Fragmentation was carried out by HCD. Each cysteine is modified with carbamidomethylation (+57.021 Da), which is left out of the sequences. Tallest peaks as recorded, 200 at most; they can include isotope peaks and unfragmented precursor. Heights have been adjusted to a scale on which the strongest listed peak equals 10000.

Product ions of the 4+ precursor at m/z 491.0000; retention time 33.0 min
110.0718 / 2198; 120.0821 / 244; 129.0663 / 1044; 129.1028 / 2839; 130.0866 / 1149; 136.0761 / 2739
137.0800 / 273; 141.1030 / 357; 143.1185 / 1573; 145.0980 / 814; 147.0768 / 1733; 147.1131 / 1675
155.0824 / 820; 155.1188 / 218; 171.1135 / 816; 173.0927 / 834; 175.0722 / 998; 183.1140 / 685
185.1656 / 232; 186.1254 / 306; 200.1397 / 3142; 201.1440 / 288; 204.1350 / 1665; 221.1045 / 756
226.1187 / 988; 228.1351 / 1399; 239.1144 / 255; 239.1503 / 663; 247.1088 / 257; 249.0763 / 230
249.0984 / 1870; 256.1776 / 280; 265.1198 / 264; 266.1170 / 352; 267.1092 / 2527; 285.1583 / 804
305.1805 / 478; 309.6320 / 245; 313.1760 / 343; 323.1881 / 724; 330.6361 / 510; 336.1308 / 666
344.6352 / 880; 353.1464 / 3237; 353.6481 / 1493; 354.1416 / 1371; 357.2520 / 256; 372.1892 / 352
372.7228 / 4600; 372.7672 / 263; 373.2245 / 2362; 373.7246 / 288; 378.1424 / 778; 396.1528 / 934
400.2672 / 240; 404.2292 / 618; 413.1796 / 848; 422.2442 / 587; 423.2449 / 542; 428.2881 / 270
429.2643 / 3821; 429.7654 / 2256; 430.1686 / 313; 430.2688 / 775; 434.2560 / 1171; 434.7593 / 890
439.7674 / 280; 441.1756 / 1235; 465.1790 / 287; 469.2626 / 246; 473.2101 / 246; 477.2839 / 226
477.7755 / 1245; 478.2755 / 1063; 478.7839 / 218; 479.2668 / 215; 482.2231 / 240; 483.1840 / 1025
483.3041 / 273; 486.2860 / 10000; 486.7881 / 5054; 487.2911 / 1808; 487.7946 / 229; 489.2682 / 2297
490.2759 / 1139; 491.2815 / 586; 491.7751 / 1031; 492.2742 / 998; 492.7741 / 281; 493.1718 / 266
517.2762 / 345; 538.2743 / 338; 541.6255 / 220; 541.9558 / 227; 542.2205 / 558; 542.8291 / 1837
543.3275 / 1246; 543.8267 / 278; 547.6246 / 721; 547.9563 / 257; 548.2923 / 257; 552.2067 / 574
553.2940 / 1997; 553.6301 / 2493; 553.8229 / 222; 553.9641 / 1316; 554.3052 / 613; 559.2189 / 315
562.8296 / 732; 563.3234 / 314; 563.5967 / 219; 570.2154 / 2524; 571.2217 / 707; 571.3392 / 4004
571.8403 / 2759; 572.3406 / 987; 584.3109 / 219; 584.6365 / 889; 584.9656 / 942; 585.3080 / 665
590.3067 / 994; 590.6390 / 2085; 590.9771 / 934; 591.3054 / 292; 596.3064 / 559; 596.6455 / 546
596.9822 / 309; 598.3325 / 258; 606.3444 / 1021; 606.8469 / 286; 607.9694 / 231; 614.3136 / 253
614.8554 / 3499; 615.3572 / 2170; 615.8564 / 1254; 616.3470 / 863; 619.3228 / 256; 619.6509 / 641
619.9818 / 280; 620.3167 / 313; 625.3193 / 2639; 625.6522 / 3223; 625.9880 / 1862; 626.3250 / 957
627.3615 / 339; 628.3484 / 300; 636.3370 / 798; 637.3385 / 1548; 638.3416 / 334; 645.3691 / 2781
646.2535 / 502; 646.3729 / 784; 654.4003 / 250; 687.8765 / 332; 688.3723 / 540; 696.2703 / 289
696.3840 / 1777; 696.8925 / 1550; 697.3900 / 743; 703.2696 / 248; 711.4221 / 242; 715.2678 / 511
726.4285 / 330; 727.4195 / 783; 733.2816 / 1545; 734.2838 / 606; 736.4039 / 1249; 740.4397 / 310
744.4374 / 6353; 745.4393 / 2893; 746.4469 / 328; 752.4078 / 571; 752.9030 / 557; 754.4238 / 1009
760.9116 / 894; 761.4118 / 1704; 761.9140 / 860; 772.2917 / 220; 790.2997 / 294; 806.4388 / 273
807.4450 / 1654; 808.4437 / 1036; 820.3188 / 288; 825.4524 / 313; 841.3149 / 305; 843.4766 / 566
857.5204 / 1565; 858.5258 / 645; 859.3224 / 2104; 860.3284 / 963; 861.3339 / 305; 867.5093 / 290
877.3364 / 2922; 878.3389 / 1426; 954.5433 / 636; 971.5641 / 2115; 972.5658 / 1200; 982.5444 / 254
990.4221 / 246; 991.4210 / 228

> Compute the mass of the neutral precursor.
Mass (neutral) 1959.971 Da, computed as (m/z − 1.00728) × 4.

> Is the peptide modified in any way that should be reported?
None to report.

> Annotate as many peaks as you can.
147.1131: y1
204.1350: y2
305.1805: y3
489.2682: y5
645.3691: y6
323.1881: y6(2+)
744.4374: y7
372.7228: y7(2+)
857.5204: y8
429.2643: y8(2+)
971.5641: y9
486.2860: y9(2+)
542.8291: y10(2+)
571.3392: y11(2+)
614.8554: y12(2+)
696.3840: y13(2+)
760.9116: y14(2+)
553.2940: y15(3+)
596.3064: y16(3+)
625.3193: y17(3+)
175.0722: b2
441.1756: b4
570.2154: b5
733.2816: b6
820.3188: b7
877.3364: b8
990.4221: b9
129.1028: y1-H2O
130.0866: y1-NH3
186.1254: y2-H2O
627.3615: y6-H2O
628.3484: y6-NH3
726.4285: y7-H2O
954.5433: y9-NH3
477.2839: y9-H2O(2+)
477.7755: y9-NH3(2+)
562.8296: y11-NH3(2+)
606.3444: y12-NH3(2+)
687.8765: y13-NH3(2+)
552.2067: b5-H2O
715.2678: b6-H2O
859.3224: b8-H2O
430.1686: b8-H2O(2+)
147.0768: a2
413.1796: a4
542.2205: a5
143.1185: internal GL-CO
171.1135: internal GL
200.1397: internal LN-CO
228.1351: internal LN
239.1144: internal EH-CO
249.0984: internal EH-H2O
256.1776: internal VR
267.1092: internal EH
285.1583: internal GLN
336.1308: internal SEH-H2O
354.1416: internal SEH
372.1892: internal SGLN
378.1424: internal EHE-H2O
396.1528: internal EHE
483.1840: internal SEHE
483.3041: internal NIVR
559.2189: internal EHEY
110.0718: imm. H
136.0761: imm. Y
137.0800: imm. Y 13C
201.1440: internal LN-CO 13C
373.2245: y7(2+) 13C
373.7246: y7(2+) 13C2
429.7654: y8(2+) 13C
430.2688: y8(2+) 13C2
478.2755: y9-NH3(2+) 13C
486.7881: y9(2+) 13C
487.2911: y9(2+) 13C2
487.7946: y9(2+) 13C3
490.2759: y5 13C
491.2815: y5 13C2
543.3275: y10(2+) 13C
543.8267: y10(2+) 13C2
553.6301: y15(3+) 13C
553.9641: y15(3+) 13C2
571.2217: b5 13C
571.8403: y11(2+) 13C
572.3406: y11(2+) 13C2
596.6455: y16(3+) 13C
596.9822: y16(3+) 13C2
606.8469: y12-NH3(2+) 13C
615.3572: y12(2+) 13C
615.8564: y12(2+) 13C2
625.6522: y17(3+) 13C
625.9880: y17(3+) 13C2
626.3250: y17(3+) 13C3
646.3729: y6 13C
688.3723: y13-NH3(2+) 13C
734.2838: b6 13C
745.4393: y7 13C
746.4469: y7 13C2
858.5258: y8 13C
860.3284: b8-H2O 13C
861.3339: b8-H2O 13C2
878.3389: b8 13C
972.5658: y9 13C
991.4210: b9 13C

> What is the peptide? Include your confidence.
SSEHEYSGLNIVRPSTGK
Estimated probability: 0.99
Alternative assignments: n/a

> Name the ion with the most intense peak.
m/z 486.2860 is assigned as y9(2+), that is, the last 9 residues (NIVRPSTGK), charge 2+.

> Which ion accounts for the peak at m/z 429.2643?
The peak at m/z 429.2643 is the ion y8(2+), which here means the last 8 residues (IVRPSTGK), charge 2+.

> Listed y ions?
y1, y2, y3, y5, y6, y7, y8, y9, y10, y11, y12, y13, y14, y15, y16 and y17.